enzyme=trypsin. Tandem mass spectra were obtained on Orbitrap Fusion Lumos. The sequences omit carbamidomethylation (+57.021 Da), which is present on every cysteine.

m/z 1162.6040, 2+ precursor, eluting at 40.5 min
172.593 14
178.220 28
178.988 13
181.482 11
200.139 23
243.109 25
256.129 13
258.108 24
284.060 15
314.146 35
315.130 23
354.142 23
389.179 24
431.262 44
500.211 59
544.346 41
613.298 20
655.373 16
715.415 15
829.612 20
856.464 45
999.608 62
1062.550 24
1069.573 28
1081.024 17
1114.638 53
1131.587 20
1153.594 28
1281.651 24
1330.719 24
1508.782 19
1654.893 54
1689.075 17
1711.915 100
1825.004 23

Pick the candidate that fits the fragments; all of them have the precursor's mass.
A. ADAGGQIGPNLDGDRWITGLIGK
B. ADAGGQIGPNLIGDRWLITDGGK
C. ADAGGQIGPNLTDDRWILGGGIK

(C)
Matched b and y ions by option: 10 for A, 10 for B and 14 for C.

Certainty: 99%
Assignments: {"int. GGQ": 243.109, "b3": 258.108, "int. AGGQ": 314.146, "b4": 315.130, "b5-H2O": 354.142, "y5": 431.262, "b6": 500.211, "y6": 544.346, "b7": 613.298, "y16^2+": 856.464, "y9": 999.608, "y21^2+": 1069.573, "y10": 1114.638, "parent-H2O^2+": 1153.594, "y12": 1330.719, "y15": 1654.893, "y16": 1711.915, "y17": 1825.004}